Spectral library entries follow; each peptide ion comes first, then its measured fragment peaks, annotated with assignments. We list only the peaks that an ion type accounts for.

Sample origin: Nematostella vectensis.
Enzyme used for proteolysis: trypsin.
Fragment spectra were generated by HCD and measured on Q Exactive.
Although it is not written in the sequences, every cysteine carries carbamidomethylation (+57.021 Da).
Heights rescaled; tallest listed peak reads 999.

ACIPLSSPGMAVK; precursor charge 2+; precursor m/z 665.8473
129.102   139 <y1-H2O>; 130.086   33 <y1-NH3>; 133.043   42 <imm C(cam)>; 143.118   33 <AV-CO internal>; 147.113   72 <y1>; 171.113   33 <AV internal>; 183.149   118 <IP-CO internal>; 204.080   95 <a2>; 211.144   65 <IP internal>; 232.075   999 <b2>
246.127   91 <CI-CO internal>; 260.106   30 <GMA internal>; 274.123   22 <CI internal>; 298.174   17 <PLS internal>; 345.160   109 <b3>; 456.231   25 <PGMAV internal>; 484.764   38 <y10-H2O^2+>; 493.771   202 <y10^2+>; 550.312   51 <y11^2+>; 602.333   154 <y6>
689.365   60 <y7>; 776.395   150 <y8>; 968.518   21 <y10-H2O>; 986.532   707 <y10>; 1099.616   49 <y11>
Probability: 0.99

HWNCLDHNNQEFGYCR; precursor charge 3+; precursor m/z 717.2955
159.092   339 <imm W>; 175.120   454 <y1>; 275.080   97 <NC internal>; 296.150   759 <a2>; 324.145   999 <b2>; 335.150   109 <y2>; 482.198   236 <b7^2+>; 539.219   434 <b8^2+>; 555.236   545 <y4>; 596.238   337 <b9^2+>
660.269   200 <b10^2+>; 662.775   281 <y10^2+>; 702.300   778 <y5>; 711.294   275 <b5>; 711.621   800 <parent-NH3^3+>; 724.796   99 <b11^2+>; 826.329   660 <b6>; 831.342   662 <y6>; 856.850   208 <y13^2+>; 905.364   427 <y14-NH3^2+>
913.869   622 <y14^2+>; 942.381   107 <y7-NH3>; 959.403   289 <y7>; 997.902   104 <y15-H2O^2+>; 998.397   259 <y15-NH3^2+>; 1006.909   512 <y15^2+>; 1073.444   569 <y8>; 1187.496   414 <y9>
Probability: 0.99

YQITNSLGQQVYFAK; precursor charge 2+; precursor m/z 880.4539
129.102   126 <y1-H2O>; 130.086   37 <y1-NH3>; 136.076   803 <imm Y>; 147.112   145 <y1>; 201.124   30 <y2-NH3>; 216.097   23 <TN internal>; 218.149   104 <y2>; 219.113   36 <FA internal>; 275.103   247 <b2-NH3>; 292.129   999 <b2>
311.138   25 <YF internal>; 365.219   127 <y3>; 405.214   44 <b3>; 488.250   28 <b4-H2O>; 528.280   193 <y4>; 627.347   61 <y5>; 755.411   105 <y6>; 940.484   296 <y8>; 1053.573   48 <y9>; 1054.573   49 <y9 iso1>
1140.599   125 <y10>; 1254.651   182 <y11>; 1355.689   272 <y12>; 1468.780   141 <y13>
Probability: 0.99

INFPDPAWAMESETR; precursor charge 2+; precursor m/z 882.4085
141.102   35 <PA-CO internal>; 159.091   43 <imm W>; 169.097   49 <PA internal>; 175.119   67 <y1>; 211.107   138 <b2-NH3>; 213.087   166 <PD internal>; 228.134   999 <b2>; 234.124   45 <NF-CO internal>; 262.120   42 <NF internal>; 276.166   67 <y2>
358.171   33 <b3-NH3>; 360.155   165 <FPD internal>; 375.203   153 <b3>; 381.178   45 <PDPA internal>; 455.233   38 <b4-NH3>; 492.244   56 <y4>; 570.260   29 <b5-NH3>; 589.268   269 <y10^2+>; 621.284   41 <y5>; 695.309   142 <y12^2+>
695.810   149 <y12^2+ iso1>; 752.320   114 <y6>; 768.836   117 <y13^2+>; 823.359   265 <y7>; 1009.443   281 <y8>; 1080.479   52 <y9>; 1177.531   605 <y10>; 1292.559   119 <y11>; 1389.599   445 <y12>
Probability: 0.99

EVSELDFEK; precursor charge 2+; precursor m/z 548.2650
84.045   119 <imm E-H2O>; 84.081   192 <imm K-NH3>; 86.097   490 <imm L/I>; 102.056   114 <a1>; 120.081   999 <imm F>; 129.102   443 <y1-H2O>; 130.086   81 <y1-NH3>; 147.113   170 <y1>; 201.123   477 <a2>; 211.108   94 <b2-H2O>
229.118   113 <b2>; 258.144   27 <y2-H2O>; 276.154   56 <y2>; 298.139   78 <b3-H2O>; 423.222   96 <y3>; 538.247   101 <y4>; 651.335   189 <y5>; 780.377   57 <y6>; 867.407   205 <y7>
Probability: 0.99